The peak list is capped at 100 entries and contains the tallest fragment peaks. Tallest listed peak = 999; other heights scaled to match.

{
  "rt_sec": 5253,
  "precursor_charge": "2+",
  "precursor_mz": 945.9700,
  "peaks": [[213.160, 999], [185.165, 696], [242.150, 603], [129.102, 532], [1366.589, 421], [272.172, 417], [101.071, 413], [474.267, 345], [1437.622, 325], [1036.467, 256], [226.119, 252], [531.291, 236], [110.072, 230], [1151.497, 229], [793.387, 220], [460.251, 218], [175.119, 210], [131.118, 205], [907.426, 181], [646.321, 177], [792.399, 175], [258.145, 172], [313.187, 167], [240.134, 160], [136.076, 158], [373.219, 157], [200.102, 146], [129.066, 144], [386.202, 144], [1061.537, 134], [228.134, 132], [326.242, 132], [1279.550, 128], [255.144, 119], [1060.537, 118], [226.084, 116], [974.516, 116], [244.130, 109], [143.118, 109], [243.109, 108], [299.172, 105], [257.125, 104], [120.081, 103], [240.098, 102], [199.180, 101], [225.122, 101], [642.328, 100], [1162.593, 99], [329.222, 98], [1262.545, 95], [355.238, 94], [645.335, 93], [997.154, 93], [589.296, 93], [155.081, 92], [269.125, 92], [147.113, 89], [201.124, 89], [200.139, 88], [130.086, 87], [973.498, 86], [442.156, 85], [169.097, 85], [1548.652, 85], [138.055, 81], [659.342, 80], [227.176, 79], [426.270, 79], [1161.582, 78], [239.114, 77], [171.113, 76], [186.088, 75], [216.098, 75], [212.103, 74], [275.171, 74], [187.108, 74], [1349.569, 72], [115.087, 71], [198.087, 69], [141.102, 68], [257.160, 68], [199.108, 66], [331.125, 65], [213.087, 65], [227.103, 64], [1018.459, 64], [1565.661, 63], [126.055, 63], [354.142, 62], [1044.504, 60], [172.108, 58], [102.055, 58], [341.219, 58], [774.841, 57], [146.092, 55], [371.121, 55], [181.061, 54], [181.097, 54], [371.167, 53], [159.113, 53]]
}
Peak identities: 101.071 = Imm-Q, 102.055 = Imm-E, 120.081 = Imm-F, 175.119 = y1, 185.165 = a2, 213.160 = b2, 255.144 = y2-NH3, 272.172 = y2, 313.187 = int. LQA, 326.242 = b3, 331.125 = int. SQD, 373.219 = y3, 426.270 = int. LLQA, 474.267 = y4, 589.296 = y5, 646.321 = y6, 793.387 = y7, 907.426 = y8, 1018.459 = y9-H2O, 1036.467 = y9, 1151.497 = y10, 1279.550 = y11, 1349.569 = y12-NH3, 1366.589 = y12, 1437.622 = y13, 1548.652 = y14-NH3
Top hit: VLLQASQDENFGN[+0.9840]TTPR
Estimated confidence: good
Not ruled out: VLLQASQDEN[+0.9840]FGNTTPR - speculative
Same sequence; the site is what is uncertain.
Modifications: deamidation on N13
Formula: C80H127N23O30
Theoretical neutral mass: 1889.9119 Da
Precursor mass error: +7.1 ppm
Stretches of unproven order: V1-L2

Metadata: Derived from Homo sapiens. The sample: material: peripheral blood mononuclear cells; treatment: inflammatory stimulation; extract: nuclear proteins; method: Q Exactive LC-MS/MS. Digest: trypsin. Ion dissociation was performed by HCD.